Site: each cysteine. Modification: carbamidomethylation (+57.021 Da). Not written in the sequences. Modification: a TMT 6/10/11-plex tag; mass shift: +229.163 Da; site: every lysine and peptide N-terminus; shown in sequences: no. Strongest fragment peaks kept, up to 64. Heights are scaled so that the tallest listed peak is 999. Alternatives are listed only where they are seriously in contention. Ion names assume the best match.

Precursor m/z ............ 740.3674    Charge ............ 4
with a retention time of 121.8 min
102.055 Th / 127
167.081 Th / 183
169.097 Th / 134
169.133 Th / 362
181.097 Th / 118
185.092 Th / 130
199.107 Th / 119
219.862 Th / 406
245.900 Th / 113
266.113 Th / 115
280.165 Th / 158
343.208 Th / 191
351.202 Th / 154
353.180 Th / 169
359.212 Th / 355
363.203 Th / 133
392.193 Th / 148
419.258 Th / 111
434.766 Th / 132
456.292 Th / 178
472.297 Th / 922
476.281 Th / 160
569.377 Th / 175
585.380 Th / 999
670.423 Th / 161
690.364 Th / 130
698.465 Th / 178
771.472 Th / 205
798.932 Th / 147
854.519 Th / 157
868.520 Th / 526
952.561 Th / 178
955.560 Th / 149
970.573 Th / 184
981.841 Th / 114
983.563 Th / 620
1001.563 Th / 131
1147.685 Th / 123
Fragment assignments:
| m/z | ion |
|---|---|
| 585.380 | b3 |
| 472.297 | b2 |
| 983.563 | b7-H2O |
| 868.520 | y8 |
| 359.212 | b1 |
| 771.472 | y7 |
| 343.208 | y3 |
| 698.465 | b4 |
| 456.292 | y4 |
| 569.377 | y5 |
| 670.423 | y6 |
| 476.281 | y9-H3PO4^2+ |
| 854.519 | b6-H2O |
| 169.097 | internal-PA |
| 434.766 | y8^2+ |
| 1001.563 | b7 |
| 102.055 | immonium E |
| 1147.685 | y11-H3PO4 |
| 199.107 | internal-PT |
| 181.097 | internal-PT-H2O |
Suggested sequence: ELILSSEPS[Phospho]PAVT[Phospho]PVT[Phospho]PTTLIAPR
How sure: weak, 60%
Close rivals: ELILS[Phospho]SEPS[Phospho]PAVTPVT[Phospho]PTTLIAPR - very weak, 10%; ELILS[Phospho]SEPSPAVT[Phospho]PVT[Phospho]PTTLIAPR - very weak, 5%; ELILSS[Phospho]EPS[Phospho]PAVTPVT[Phospho]PTTLIAPR - very weak, 5%
From protein: Sorting nexin-2 (Snx2, Q9CWK8)
Taxon: Mus musculus

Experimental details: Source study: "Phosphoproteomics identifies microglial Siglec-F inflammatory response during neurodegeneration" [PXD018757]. The analysed material came from Mus musculus. Sample conditions: method: TMT labelled, phosphopeptide enrichment, LC-MS/MS. The enzyme used for digestion was trypsin. Frag. method: HCD.